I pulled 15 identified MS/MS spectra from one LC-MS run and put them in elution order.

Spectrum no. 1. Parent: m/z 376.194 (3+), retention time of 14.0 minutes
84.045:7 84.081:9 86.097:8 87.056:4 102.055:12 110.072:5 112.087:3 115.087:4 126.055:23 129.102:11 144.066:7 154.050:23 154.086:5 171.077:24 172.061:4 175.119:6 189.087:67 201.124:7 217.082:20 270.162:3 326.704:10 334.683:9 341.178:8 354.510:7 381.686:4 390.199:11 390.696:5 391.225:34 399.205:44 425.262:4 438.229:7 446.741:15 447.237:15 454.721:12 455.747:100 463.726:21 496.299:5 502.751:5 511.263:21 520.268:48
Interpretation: SEEERAHRL
Confidence: 99%
Mods: none; Residues whose order the peaks leave open: H7-L9
Identified fragments:
ion	m/z
immonium E-H2O	84.045
immonium L/I	86.097
immonium E	102.055
immonium H	110.072
immonium R-NH3	112.087
a2	189.087
b2	217.082
y5 2+	326.704
y6 2+	391.225
y3	425.262
y7-H2O 2+	446.741
y7-NH3 2+	447.237
y7 2+	455.747
y4	496.299
y8-H2O 2+	511.263
y8 2+	520.268

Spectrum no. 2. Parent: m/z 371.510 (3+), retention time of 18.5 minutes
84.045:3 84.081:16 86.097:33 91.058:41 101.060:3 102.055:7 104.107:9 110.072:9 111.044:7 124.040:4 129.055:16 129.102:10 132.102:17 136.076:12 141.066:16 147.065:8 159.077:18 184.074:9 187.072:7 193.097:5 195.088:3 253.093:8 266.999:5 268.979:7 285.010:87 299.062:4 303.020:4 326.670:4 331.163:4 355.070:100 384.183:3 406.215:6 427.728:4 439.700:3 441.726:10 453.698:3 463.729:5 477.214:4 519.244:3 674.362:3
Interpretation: GEDHGHKGYL
Confidence: 90%
Mods: none; Residues whose order the peaks leave open: G1-E2, G5-Y9
Identified fragments:
ion	m/z
immonium E-H2O	84.045
immonium K-NH3	84.081
immonium L/I	86.097
immonium E	102.055
immonium H	110.072
y1	132.102
immonium Y	136.076
a2	159.077
b2	187.072
y7 2+	406.215
y8 2+	463.729
y9-H2O 2+	519.244
y6	674.362

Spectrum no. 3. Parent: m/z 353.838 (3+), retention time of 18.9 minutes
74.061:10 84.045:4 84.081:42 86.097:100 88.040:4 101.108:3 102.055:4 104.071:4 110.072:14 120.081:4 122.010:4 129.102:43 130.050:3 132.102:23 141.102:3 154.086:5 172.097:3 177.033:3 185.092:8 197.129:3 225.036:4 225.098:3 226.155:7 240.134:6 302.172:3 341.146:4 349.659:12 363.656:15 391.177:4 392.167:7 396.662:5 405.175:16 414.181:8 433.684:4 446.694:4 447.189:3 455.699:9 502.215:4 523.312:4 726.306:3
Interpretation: KEEDSHTTL
Confidence: 99%
Mods: none; Residues whose order the peaks leave open: K1-D4, S5-H6
Identified fragments:
ion	m/z
immonium T	74.061
immonium E-H2O	84.045
immonium K-NH3	84.081
immonium L/I	86.097
immonium D	88.040
a1	101.108
immonium E	102.055
immonium H	110.072
y1	132.102
b3-H2O 2+	185.092
internal SH	225.098
b2-H2O	240.134
b6 2+	363.656
b7-H2O 2+	405.175
b7 2+	414.181
b8-H2O 2+	455.699
b4	502.215
b6	726.306

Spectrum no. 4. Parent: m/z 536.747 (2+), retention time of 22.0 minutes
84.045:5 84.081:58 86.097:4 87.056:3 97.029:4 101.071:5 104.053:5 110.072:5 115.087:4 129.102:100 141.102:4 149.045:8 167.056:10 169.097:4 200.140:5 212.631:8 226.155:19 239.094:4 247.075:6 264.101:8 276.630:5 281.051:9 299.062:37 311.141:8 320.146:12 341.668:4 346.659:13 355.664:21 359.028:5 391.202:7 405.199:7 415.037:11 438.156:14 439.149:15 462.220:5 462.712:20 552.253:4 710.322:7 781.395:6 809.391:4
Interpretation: REEHSAVNM
Confidence: 99%
Mods: none; Residues whose order the peaks leave open: R1-H4
Identified fragments:
ion	m/z
immonium E-H2O	84.045
immonium N	87.056
immonium M	104.053
immonium H	110.072
y2-NH3	247.075
y2	264.101
b4 2+	276.630
b5-H2O 2+	311.141
b5 2+	320.146
b6-H2O 2+	346.659
b6 2+	355.664
b7 2+	405.199
b8 2+	462.220
b4	552.253
b6	710.322
a7	781.395
b7	809.391

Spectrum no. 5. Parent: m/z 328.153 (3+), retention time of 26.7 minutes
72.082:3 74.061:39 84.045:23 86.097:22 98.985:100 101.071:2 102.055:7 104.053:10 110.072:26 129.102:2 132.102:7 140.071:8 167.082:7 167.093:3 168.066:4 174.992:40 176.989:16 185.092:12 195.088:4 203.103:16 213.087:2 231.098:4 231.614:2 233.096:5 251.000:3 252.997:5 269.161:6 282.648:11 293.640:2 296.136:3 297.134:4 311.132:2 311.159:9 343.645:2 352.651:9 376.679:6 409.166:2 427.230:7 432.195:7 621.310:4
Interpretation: TEMGHGTHL
Confidence: 99%
Mods: none; Residues whose order the peaks leave open: T1-E2, G6-T7
Identified fragments:
ion	m/z
a1	74.061
immonium E-H2O	84.045
immonium L/I	86.097
immonium E	102.055
immonium M	104.053
immonium H	110.072
y1	132.102
a2	203.103
b2-H2O	213.087
b2	231.098
y2	269.161
y5 2+	282.648
internal HGT	296.136
y6 2+	311.159
y7 2+	376.679
y4	427.230
y8-H2O 2+	432.195
y6	621.310

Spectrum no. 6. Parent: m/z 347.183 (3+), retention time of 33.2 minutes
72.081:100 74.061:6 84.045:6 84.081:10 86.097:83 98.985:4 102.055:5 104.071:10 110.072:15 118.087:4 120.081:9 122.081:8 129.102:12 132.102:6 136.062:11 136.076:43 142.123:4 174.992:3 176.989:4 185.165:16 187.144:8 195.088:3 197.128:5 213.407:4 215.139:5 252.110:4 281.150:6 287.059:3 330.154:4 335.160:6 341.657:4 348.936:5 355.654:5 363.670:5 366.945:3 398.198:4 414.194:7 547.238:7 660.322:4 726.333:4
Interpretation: VLTGHNHYV
Confidence: 99%
Mods: none; Residues whose order the peaks leave open: V1-L2, H5-H7
Identified fragments:
ion	m/z
immonium V	72.081
immonium T	74.061
immonium L/I	86.097
immonium H	110.072
y1	118.087
immonium Y	136.076
a2	185.165
internal LT-CO	187.144
internal GH	195.088
internal LT-H2O	197.128
internal LT	215.139
internal HN	252.110
y2	281.150
y5 2+	335.160
y6 2+	363.670
y7 2+	414.194
y6	726.333

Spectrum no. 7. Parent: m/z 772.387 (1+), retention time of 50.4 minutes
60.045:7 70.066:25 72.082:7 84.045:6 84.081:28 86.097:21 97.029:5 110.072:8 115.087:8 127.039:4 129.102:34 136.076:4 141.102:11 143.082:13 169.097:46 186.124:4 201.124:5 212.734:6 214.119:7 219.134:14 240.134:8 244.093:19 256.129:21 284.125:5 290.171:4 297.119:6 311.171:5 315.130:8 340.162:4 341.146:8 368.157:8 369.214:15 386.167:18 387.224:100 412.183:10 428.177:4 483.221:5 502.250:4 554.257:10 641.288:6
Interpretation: AAAGDPASL
Confidence: 98%
Mods: none; Residues whose order the peaks leave open: none
Identified fragments:
ion	m/z
immonium S	60.045
immonium P	70.066
immonium L/I	86.097
a2	115.087
internal PA-CO	141.102
b2	143.082
internal PA	169.097
a3	186.124
y2-H2O	201.124
b3	214.119
y2	219.134
internal AGD	244.093
internal PAS	256.129
internal DPA	284.125
y3	290.171
internal AAGD	315.130
internal AGDP	341.146
b5-H2O	368.157
y4-H2O	369.214
b5	386.167
y4	387.224
b6	483.221
y5	502.250
b7	554.257
b8	641.288

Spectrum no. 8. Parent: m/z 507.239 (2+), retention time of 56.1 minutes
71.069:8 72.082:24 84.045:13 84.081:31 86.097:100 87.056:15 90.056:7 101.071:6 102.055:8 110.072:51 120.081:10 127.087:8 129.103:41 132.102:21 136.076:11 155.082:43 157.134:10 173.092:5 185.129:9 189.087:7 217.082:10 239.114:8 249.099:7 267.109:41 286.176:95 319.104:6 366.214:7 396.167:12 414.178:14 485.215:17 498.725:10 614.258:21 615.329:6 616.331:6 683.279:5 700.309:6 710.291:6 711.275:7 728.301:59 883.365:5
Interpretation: HEFAENPGL
Confidence: 99%
Mods: none; Residues whose order the peaks leave open: H1-E2, P7-G8
Identified fragments:
ion	m/z
immonium E-H2O	84.045
immonium L/I	86.097
immonium N	87.056
immonium E	102.055
immonium H	110.072
immonium F	120.081
internal PG-CO	127.087
y1	132.102
internal PG	155.082
a2	239.114
b2-H2O	249.099
b2	267.109
y3	286.176
b3-H2O	396.167
b3	414.178
b4	485.215
precursor-NH3 2+	498.725
b5	614.258
a6	700.309
b6-H2O	710.291
b6-NH3	711.275
b6	728.301

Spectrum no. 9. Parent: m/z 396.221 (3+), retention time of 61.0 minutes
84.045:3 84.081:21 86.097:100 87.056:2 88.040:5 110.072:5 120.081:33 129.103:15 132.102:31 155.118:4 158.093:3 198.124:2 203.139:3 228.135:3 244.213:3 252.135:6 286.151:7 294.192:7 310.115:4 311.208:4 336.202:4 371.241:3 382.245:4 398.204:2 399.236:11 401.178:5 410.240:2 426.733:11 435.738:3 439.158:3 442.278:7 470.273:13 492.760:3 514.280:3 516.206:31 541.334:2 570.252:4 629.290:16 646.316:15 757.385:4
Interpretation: REDDIKINAL
Confidence: 99%
Mods: none; Residues whose order the peaks leave open: R1-E2
Identified fragments:
ion	m/z
immonium E-H2O	84.045
immonium K-NH3	84.081
immonium L/I	86.097
immonium N	87.056
immonium D	88.040
y1	132.102
y2	203.139
internal IN	228.135
b2	286.151
b3	401.178
b7-H2O 2+	426.733
b7 2+	435.738
b8 2+	492.760
b4	516.206
y5-NH3	541.334
b5	629.290
b6	757.385

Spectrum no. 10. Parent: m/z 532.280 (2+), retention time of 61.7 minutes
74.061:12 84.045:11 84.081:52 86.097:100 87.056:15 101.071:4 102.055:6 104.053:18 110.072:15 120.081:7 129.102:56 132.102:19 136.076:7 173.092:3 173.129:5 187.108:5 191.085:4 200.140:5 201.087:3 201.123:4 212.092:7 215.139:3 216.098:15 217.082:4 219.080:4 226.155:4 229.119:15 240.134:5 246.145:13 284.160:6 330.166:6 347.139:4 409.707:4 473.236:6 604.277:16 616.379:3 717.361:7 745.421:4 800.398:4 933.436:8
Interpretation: KESQMLTNL
Confidence: 99%
Mods: none; Residues whose order the peaks leave open: K1-Q4
Identified fragments:
ion	m/z
immonium T	74.061
immonium E-H2O	84.045
immonium K-NH3	84.081
immonium L/I	86.097
immonium N	87.056
immonium Q	101.071
immonium E	102.055
immonium M	104.053
y1	132.102
internal LT	215.139
internal SQ	216.098
internal ES	217.082
y2-NH3	229.119
b2-H2O	240.134
y2	246.145
y3-NH3	330.166
internal SQM	347.139
b7 2+	409.707
b4	473.236
b5	604.277
b6	717.361
b7-H2O	800.398

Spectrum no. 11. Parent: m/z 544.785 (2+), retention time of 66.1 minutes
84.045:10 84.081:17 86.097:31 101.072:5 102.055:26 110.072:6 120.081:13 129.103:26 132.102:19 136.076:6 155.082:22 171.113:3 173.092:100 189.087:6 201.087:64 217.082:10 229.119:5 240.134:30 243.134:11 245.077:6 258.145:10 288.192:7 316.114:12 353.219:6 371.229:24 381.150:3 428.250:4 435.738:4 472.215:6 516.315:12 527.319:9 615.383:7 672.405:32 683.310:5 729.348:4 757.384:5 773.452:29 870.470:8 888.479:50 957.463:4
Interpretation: AEDTGVRVEL
Confidence: 99%
Mods: none; Residues whose order the peaks leave open: A1-E2, V8-E9
Identified fragments:
ion	m/z
immonium E-H2O	84.045
immonium L/I	86.097
immonium E	102.055
y1	132.102
a2	173.092
internal DT-CO	189.087
b2	201.087
internal DT	217.082
internal VE	229.119
internal TGV-H2O	240.134
y2-H2O	243.134
internal ED	245.077
internal TGV	258.145
b3	316.114
y8-H2O 2+	435.738
y4	516.315
y5	615.383
y6	672.405
b7	729.348
y7	773.452
y8-H2O	870.470
y8	888.479
b9	957.463

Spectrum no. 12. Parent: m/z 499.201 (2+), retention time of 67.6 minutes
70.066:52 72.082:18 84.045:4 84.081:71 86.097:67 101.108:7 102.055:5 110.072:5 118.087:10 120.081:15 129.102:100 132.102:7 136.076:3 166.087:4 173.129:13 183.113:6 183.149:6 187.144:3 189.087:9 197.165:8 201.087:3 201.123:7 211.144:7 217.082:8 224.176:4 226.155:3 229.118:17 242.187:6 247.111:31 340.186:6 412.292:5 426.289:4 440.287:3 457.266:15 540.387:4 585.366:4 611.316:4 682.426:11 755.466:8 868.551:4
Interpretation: SEESGNFPM
Confidence: 85%
Other possibilities: something else (prob. 15%)
Mods: none; Residues whose order the peaks leave open: S1-E2, E3-F7, P8-M9
Identified fragments:
ion	m/z
immonium P	70.066
immonium E-H2O	84.045
immonium E	102.055
immonium F	120.081
a2	189.087
b2	217.082
y2	247.111
Probable co-eluting peptide: KLGLKPLEV, 2+, precursor 498.83. Ions: y1 118.087, b2 242.187, b4 412.292, y4 457.266, b5 540.387, y7 755.466, y8 868.551

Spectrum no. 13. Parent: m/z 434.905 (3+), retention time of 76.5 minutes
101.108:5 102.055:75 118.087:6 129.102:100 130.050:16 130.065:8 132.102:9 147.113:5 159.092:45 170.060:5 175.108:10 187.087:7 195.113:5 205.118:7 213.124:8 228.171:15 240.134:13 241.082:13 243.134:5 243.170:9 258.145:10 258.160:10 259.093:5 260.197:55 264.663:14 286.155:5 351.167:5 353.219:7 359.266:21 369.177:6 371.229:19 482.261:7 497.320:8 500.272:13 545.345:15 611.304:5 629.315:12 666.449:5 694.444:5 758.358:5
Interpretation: KELEEEWVKL
Confidence: 99%
Mods: none; Residues whose order the peaks leave open: K1-E2
Identified fragments:
ion	m/z
a1	101.108
immonium E	102.055
y1	132.102
immonium W	159.092
internal VK	228.171
b2-H2O	240.134
internal EE-H2O	241.082
internal EL	243.134
y2-NH3	243.170
b2	258.145
internal WV-CO	258.160
internal EE	259.093
y2	260.197
y4-NH3 2+	264.663
internal WV	286.155
b3-H2O	353.219
y3	359.266
b3	371.229
b4-H2O	482.261
b4	500.272
y4	545.345
b5-H2O	611.304
b5	629.315
b6	758.358

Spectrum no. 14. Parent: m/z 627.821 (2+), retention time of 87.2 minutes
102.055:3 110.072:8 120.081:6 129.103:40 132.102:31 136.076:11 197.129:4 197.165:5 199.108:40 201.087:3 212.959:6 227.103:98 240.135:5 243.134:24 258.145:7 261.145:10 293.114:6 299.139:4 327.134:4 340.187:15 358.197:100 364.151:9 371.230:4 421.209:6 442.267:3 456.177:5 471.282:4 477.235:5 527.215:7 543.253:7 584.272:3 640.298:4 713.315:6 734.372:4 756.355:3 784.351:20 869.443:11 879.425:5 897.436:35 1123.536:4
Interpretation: KEYYEALPEL
Confidence: 99%
Mods: none; Residues whose order the peaks leave open: K1-E2
Identified fragments:
ion	m/z
immonium E	102.055
y1	132.102
immonium Y	136.076
internal PE-CO	199.108
internal EA	201.087
internal PE	227.103
b2-H2O	240.135
y2-H2O	243.134
b2	258.145
y2	261.145
internal EY	293.114
internal YY-CO	299.139
internal YY	327.134
y3-H2O	340.187
y3	358.197
internal YEA	364.151
b3	421.209
internal EYY	456.177
y4	471.282
internal YEAL	477.235
internal YYEA	527.215
b4	584.272
b5	713.315
a6	756.355
b6	784.351
a7	869.443
b7-H2O	879.425
b7	897.436
b9	1123.536

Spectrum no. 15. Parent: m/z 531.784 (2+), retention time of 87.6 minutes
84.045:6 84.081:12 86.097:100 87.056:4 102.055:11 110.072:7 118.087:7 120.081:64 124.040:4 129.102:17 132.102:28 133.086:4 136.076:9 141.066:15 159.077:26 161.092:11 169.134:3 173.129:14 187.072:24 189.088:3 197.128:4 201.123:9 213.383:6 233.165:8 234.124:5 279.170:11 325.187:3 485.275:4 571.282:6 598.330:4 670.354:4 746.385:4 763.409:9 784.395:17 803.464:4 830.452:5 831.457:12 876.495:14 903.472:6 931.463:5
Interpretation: GELDRVNFL
Confidence: 99%
Mods: none; Residues whose order the peaks leave open: G1-E2, D4-R5
Identified fragments:
ion	m/z
immonium E-H2O	84.045
immonium L/I	86.097
immonium N	87.056
immonium E	102.055
immonium F	120.081
y1	132.102
a2	159.077
b2	187.072
y2	279.170
b5	571.282
b6	670.354
y6-NH3	746.385
y6	763.409
b7	784.395
y7	876.495
a8	903.472
b8	931.463

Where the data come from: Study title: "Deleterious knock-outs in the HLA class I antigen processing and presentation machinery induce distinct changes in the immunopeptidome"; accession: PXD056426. Species: Homo sapiens. Conditions of this sample: strain: HAP1; material: cultured cells; extract: HLA class I immunopeptides (W6/32 immunoprecipitation). No protease step here; the peptides were measured undigested. Instrument used: Q Exactive HF. Fragmentation used: HCD.